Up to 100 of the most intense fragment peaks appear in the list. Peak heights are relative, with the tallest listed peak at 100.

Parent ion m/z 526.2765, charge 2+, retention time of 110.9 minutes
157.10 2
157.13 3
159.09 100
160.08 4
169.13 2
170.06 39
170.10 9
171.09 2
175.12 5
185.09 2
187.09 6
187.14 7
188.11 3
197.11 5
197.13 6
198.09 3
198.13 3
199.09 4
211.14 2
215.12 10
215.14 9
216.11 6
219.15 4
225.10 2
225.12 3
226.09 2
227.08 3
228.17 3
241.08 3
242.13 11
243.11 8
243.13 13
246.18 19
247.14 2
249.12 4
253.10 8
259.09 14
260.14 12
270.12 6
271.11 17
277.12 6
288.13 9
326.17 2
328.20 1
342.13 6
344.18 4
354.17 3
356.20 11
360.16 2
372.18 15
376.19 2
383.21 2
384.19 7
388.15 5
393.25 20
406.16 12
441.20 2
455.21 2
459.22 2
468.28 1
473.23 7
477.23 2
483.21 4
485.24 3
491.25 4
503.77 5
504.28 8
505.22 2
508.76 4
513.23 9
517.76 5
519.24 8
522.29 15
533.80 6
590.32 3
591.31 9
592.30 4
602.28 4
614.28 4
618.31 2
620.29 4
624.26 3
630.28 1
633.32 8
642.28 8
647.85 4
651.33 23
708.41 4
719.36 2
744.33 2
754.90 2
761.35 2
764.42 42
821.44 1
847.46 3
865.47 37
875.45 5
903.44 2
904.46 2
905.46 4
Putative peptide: WTLEEFVK
Conf.: very strong
Other candidates: none
Calculated monoisotopic mass: 1050.5386 Da
Bonds covered: 6 of 7
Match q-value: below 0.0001
Protein: Phenylalanine--tRNA ligase alpha subunit (pheS, Q5LMG9)
Protein positions: 229-236
Protein's organism: Ruegeria pomeroyi
Order taken from the database: V7-K8
Peak assignments:
W immonium	159.09
internal TL-CO	187.14
internal TL-H2O	197.13
internal TL	215.14
internal FV-CO	219.15
internal LE-H2O	225.12
y2-H2O	228.17
internal EE-H2O	241.08
internal LE	243.13
y2	246.18
internal FV	247.14
internal EF-CO	249.12
internal EE	259.09
a2	260.14
b2-H2O	270.12
internal EF	277.12
b2	288.13
y5^2	326.17
internal TLE	344.18
internal LEE-H2O	354.17
internal LEE	372.18
internal EFV	376.19
b3-H2O	383.21
internal EEF-H2O	388.15
y3	393.25
internal EEF	406.16
internal TLEE	473.23
y4-H2O	504.28
precursor-NH3^2	517.76
internal LEEF	519.24
y4	522.29
y5-H2O	633.32
y5	651.33
y6	764.42
y7-H2O	847.46
y7	865.47

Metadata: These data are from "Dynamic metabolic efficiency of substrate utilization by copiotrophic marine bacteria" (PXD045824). The study's record names Alteromonas macleodii and Ruegeria pomeroyi DSS-3. Recorded for this sample: strain: DSS-3; material: cells; medium: acetate. Cleavage enzyme: trypsin. Instrument for these spectra: Orbitrap Fusion.